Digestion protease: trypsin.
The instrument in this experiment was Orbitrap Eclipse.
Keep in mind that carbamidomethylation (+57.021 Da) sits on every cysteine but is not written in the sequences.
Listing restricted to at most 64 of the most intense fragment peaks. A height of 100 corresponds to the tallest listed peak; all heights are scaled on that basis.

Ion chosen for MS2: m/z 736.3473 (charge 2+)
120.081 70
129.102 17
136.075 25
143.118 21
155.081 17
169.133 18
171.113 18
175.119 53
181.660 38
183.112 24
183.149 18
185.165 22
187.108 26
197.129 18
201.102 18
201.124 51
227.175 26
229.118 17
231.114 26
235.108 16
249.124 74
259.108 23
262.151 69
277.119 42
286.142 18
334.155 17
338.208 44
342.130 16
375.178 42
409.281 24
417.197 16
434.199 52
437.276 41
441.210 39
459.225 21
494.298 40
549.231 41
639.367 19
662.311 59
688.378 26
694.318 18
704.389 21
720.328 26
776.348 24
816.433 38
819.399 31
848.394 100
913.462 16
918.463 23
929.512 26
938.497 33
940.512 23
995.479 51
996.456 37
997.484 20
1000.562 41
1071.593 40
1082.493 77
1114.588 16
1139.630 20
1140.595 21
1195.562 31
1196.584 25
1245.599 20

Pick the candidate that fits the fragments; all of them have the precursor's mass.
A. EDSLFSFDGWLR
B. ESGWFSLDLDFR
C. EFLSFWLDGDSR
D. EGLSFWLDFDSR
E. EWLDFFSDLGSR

C, namely EFLSFWLDGDSR.

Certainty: 99%
Peaks accounted for: y7 = 848.39 | y9 = 1082.49 | a2 = 249.12 | imm F = 120.08 | y2 = 262.15 | y6 = 662.31 | y1 = 175.12 | y4 = 434.20 | b2 = 277.12 | y5 = 549.23 | y10 = 1195.56 | b2-H2O = 259.11 | b4-H2O = 459.23 | LDG internal = 286.14